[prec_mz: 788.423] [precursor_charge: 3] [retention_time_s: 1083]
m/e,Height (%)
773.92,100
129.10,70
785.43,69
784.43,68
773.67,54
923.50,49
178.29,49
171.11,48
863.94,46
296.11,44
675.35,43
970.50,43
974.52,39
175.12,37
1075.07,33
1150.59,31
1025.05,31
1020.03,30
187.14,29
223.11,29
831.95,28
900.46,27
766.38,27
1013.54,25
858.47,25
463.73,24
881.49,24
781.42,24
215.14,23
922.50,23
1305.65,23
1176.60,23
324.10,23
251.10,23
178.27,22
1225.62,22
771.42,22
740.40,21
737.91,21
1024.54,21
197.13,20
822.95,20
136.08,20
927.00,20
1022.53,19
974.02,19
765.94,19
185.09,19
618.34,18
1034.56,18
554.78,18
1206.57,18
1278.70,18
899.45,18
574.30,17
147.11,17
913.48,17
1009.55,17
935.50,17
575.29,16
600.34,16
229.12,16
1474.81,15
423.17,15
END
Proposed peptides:
* LTTTGQVTSPVKGASFITSTNPR (high, 99%)
Modified residues: none | Formula: C102H171N29O35 | Bonds covered: 14 of 22 | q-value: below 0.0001 | Source protein: DNA ligase 3 (Lig3, P97386) | Observed mass: 2362.247 Da | Order not shown by the fragments: L1-T2, G5-Q6, P10-V11, G13-A14, F16-I17, S19-P22
Interpreted peaks:
ion	m/z
b8-H2O M+1	785.43
b8-H2O	784.43
y6	675.35
y1	175.12
y21++	1075.07
y11	1150.59
y20++ M+1	1025.05
a2	187.14
y16++	831.95
y17++	881.49
y15++	781.42
b2	215.14
y14++	737.91
y20++	1024.54
b2-H2O	197.13
y16-H2O++	822.95
y9	1022.53
y19++	974.02
y12	1278.70
y5	574.30
y8	935.50
y14	1474.81

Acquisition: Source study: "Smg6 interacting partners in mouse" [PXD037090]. Biological source: Mus musculus. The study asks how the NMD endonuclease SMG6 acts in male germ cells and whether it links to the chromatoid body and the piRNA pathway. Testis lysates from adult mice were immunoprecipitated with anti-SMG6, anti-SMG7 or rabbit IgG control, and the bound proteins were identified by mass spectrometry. Cleavage enzyme: trypsin. Acquired on LTQ Orbitrap Elite with HCD.